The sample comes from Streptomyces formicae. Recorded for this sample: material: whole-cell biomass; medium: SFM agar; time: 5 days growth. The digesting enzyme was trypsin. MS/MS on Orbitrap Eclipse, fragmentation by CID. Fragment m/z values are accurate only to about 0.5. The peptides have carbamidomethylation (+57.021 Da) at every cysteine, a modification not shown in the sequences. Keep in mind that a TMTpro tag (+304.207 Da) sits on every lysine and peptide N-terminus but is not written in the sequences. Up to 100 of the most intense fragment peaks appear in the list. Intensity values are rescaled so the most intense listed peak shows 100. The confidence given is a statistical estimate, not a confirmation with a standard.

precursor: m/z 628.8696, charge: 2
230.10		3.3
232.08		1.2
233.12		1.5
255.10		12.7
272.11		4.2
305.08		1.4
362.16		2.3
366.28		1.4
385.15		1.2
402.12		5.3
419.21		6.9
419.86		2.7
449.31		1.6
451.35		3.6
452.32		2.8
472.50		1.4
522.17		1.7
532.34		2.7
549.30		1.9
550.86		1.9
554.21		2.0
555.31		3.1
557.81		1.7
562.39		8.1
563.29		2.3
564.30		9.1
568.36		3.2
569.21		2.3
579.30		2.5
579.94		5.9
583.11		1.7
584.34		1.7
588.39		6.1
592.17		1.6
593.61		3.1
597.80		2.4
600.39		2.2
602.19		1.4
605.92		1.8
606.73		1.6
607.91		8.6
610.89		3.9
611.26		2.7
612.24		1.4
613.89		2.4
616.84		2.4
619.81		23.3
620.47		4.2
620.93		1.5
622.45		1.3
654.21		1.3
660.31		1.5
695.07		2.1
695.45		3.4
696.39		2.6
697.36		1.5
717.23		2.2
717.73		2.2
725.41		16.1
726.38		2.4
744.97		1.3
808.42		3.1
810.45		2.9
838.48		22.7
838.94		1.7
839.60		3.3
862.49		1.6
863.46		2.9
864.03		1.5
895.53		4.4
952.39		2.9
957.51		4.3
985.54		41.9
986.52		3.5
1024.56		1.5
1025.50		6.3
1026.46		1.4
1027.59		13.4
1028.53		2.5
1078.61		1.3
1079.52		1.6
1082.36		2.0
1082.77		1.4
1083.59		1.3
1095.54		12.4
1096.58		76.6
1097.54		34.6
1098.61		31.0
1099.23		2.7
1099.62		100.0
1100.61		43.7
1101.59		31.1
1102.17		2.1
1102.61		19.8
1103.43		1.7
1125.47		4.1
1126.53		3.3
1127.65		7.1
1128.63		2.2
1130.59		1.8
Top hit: GSLYLFPR
Probability correct: 0.99
Next best: none
Modified residues: only the fixed ones
Bond coverage: 6 of 7
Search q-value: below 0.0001
From protein: alanine transaminase (KY5_5119c, A0A291QF43)
Residues: 328-335
Organism: Streptomyces formicae
Peak annotations:
255.10: y2-NH3
272.11: y2
362.16: b1
402.12: y3-NH3
419.21: y3
532.34: y4
562.39: b3
563.29: b3 M+1
619.81: parent-H2O 2+
695.45: y5
725.41: b4
726.38: b4 M+1
808.42: y6
810.45: a5
838.48: b5
895.53: y7
985.54: b6
986.52: b6 M+1